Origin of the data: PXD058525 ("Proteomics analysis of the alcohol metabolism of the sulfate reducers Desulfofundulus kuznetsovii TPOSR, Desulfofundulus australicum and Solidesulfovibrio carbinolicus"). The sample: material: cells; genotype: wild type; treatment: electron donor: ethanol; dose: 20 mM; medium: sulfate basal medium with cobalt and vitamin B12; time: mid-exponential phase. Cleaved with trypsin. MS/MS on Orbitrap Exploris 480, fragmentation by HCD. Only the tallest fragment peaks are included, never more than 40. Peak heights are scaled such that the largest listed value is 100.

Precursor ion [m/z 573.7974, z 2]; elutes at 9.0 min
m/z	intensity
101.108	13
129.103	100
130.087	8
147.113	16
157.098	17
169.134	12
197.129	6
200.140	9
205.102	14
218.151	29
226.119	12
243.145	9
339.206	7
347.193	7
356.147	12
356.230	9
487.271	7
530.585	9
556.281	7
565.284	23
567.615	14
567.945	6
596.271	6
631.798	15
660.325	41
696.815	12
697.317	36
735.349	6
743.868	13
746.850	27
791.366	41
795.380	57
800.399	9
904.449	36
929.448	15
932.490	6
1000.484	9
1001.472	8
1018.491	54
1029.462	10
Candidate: KNLMSPEEAK
Estimated probability: 99%
Chemical formula: C48H83N13O17S; Backbone bonds with an ion: 7 of 9; Observed mass: 1145.580 Da; Residues the ladder does not order: S5-E7
Fragment matches:
a1 101.108
y1-18 129.103
y1-17 130.087
y1 147.113
y2-18 200.140
y2 218.151
b2-17 226.119
b2 243.145
b3-17 339.206
y3 347.193
PEE internal 356.147
b3 356.230
b4 487.271
precursor-17^2+ 565.284
y6 660.325
y7 791.366
b7 800.399
y8 904.449
b8 929.448
b9 1000.484
y9-17 1001.472
y9 1018.491